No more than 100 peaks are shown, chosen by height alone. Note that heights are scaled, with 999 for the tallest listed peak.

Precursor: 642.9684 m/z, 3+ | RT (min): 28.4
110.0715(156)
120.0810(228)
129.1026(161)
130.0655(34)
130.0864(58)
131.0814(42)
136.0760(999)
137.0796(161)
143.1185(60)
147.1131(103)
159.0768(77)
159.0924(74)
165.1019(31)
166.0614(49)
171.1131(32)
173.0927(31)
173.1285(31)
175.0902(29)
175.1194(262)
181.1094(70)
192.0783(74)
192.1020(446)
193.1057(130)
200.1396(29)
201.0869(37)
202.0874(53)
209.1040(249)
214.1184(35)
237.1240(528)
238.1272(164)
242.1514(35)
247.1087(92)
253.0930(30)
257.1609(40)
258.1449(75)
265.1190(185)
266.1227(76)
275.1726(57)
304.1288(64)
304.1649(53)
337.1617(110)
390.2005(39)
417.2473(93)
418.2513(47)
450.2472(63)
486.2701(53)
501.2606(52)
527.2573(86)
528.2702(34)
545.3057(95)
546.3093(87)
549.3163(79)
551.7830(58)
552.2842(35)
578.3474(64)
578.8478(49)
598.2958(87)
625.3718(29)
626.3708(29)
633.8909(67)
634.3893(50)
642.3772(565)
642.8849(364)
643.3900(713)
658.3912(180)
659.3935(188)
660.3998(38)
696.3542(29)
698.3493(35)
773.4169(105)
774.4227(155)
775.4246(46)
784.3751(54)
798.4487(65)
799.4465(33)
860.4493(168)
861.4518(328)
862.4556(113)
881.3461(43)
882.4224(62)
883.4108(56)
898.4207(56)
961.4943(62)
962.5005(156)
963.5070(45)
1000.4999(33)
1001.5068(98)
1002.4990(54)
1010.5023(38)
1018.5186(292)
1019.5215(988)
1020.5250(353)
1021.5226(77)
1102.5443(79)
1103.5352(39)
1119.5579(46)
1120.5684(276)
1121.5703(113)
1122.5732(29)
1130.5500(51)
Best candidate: AHQLVM[+15.9949]EGFNWAHDQK (prob. 99%)
Elemental formula: C85H123N25O25S; Calculated monoisotopic mass: 1925.8843 Da; Mass error: -0.5 ppm; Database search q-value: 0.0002; Observed mass: 1925.883 Da
Peak labels: y1+ = 147.1131; y2+ = 275.1726; y3+ = 390.2005; y4+ = 527.2573; y5+ = 598.2958; y6+ = 784.3751; y7+ = 898.4207; b2+ = 209.1040; b3+ = 337.1617; b4+ = 450.2472; b5+ = 549.3163; b6+ = 696.3542; b8+ = 882.4224; y1-H2O+ = 129.1026; y1-NH3+ = 130.0864; y2-H2O+ = 257.1609; y2-NH3+ = 258.1449; a2+ = 181.1094; immonium H = 110.0715; immonium F = 120.0810; immonium W = 159.0924
Looks chimeric with: YTGTSDLQLER (2+, m/z 641.82): y1+ = 175.1194; b2+ = 265.1190; y2+ = 304.1649; y3+ = 417.2473; y4+ = 545.3057; y5+ = 658.3912; y6+ = 773.4169; y7+ = 860.4493; y8+ = 961.4943; y9+ = 1018.5186

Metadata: The proteins underwent trypsin digestion. The peptide ions were fragmented by HCD.